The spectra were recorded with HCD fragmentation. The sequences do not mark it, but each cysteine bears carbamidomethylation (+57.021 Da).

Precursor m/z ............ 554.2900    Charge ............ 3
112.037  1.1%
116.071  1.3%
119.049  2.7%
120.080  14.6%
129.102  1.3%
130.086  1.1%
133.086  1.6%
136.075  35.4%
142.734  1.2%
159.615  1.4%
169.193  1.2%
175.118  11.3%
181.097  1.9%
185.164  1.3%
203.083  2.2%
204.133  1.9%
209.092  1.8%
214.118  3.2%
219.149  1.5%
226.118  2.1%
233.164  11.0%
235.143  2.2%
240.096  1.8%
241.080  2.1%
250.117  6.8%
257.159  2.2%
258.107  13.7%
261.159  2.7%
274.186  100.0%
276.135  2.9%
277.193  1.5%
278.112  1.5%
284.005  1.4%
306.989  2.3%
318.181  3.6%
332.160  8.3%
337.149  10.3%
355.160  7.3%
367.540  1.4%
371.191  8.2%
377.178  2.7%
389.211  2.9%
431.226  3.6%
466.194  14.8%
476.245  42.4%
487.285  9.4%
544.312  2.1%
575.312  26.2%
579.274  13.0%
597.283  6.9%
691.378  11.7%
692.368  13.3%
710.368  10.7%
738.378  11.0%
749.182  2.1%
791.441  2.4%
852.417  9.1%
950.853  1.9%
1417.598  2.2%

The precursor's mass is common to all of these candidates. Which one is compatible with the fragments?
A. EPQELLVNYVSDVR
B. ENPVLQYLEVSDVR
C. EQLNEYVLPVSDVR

Answer: A
Totals of matched b and y ions: 10 for A, 5 for B and 7 for C.

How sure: very strong, 98%
Ion assignments:
y1	175.118
y2	274.186
y3	389.211
y4	476.245
y5	575.312
y6	738.378
y7	852.417
b3	355.160
b5	597.283
b6	710.368
y2-NH3	257.159
b2-H2O	209.092
b3-H2O	337.149
b4-H2O	466.194
b5-H2O	579.274
internal VN	214.118
internal PQ	226.118
internal QE-H2O	240.096
internal NY-CO	250.117
internal QE	258.107
internal NY	278.112
internal QEL	371.191
internal VNY	377.178
imm(Y)	136.075